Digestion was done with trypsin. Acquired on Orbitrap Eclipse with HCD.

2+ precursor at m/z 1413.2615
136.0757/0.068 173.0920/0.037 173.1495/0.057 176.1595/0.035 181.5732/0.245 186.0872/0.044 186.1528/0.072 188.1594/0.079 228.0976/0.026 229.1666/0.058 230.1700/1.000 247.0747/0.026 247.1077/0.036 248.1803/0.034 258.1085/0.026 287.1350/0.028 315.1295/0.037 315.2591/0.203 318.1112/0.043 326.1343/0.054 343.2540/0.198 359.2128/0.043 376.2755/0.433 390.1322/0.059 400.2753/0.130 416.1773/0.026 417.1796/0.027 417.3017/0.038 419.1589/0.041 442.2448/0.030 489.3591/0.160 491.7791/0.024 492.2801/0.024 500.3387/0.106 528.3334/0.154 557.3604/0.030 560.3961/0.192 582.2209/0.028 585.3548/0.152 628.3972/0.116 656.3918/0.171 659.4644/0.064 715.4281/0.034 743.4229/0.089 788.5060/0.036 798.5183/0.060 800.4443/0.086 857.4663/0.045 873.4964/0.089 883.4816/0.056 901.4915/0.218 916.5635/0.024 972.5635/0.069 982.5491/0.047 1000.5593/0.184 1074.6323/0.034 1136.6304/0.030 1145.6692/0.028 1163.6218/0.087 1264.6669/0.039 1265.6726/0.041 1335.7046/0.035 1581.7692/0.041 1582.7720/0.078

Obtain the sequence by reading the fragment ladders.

The precursor, m/z 1413.2615 with charge state 2+, has neutral mass 2824.508 Da.

y series, read from the C-terminus, beginning at water plus a proton (19.018):
y1 376.2755: +357.2577 = K(+229.16)
y2 489.3591: +113.0836 = L/I
y3 560.3961: +71.0370 = A
y4 659.4644: +99.0683 = V
y5 788.5060: +129.0416 = E
y6 916.5635: +128.0575 = Q
y8 1074.6323: +158.0688 = a gap consistent with A + S, or G + T
y9 1145.6692: +71.0369 = A
Going from the last y ion to the whole peptide (MH+): 1679.85 = an unassigned stretch

b series, N-terminal residue first, counted from a proton (1.007):
b1 343.2540: +342.2467 = L/I with the terminal +229.16
b2 400.2753: +57.0213 = G
b3 528.3334: +128.0581 = Q
b4 585.3548: +57.0214 = G
b5 656.3918: +71.0370 = A
b6 743.4229: +87.0311 = S
b7 800.4443: +57.0214 = G
b8 901.4915: +101.0472 = T
b9 1000.5593: +99.0678 = V
b10 1163.6218: +163.0625 = Y
b11 1264.6669: +101.0451 = T
b12 1335.7046: +71.0377 = A
b14 1581.7692: +246.0646 = a gap consistent with D + M

The complement of y 1145.6692 lies 99.08 from b 1581.7692: V

Sequence with mass gaps: [+229.1629]-LGQGASGTVYTA{246.0646}VA{158.0688}QEVALK[+229.1629]. Any L could be I.

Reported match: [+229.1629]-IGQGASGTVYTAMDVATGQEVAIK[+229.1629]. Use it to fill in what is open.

246.0646 Da is MD, whose residues add up to 246.067.
158.0688 Da is TG, whose residues add up to 158.069.
Its calculated mass is 2824.505 Da, and the precursor gives 2824.508.

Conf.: high, 99%
Interpreted peaks: Imm-Y 136.08 | TA internal 173.09 | GQ internal 186.09 | whole tag 230.17 | MD internal 247.07 | QE internal 258.11 | TGQ internal 287.14 | GQE internal 315.13 | a1 315.26 | AMD internal 318.11 | b1 343.25 | y1 376.28 | b2 400.28 | TGQE internal 416.18 | AMDV internal 417.18 | TAMD internal 419.16 | y2 489.36 | a3 500.34 | b3 528.33 | a4 557.36 | y3 560.40 | b4 585.35 | a5 628.40 | b5 656.39 | y4 659.46 | a6 715.43 | b6 743.42 | y5 788.51 | b7 800.44 | a8 873.50 | b8-H2O 883.48 | b8 901.49 | y6 916.56 | a9 972.56 | b9-H2O 982.55 | b9 1000.56 | y8 1074.63 | y9 1145.67 | b10 1163.62 | b11 1264.67 | b11 isotope 1265.67 | b12 1335.70 | b14 1581.77 | b14 isotope 1582.77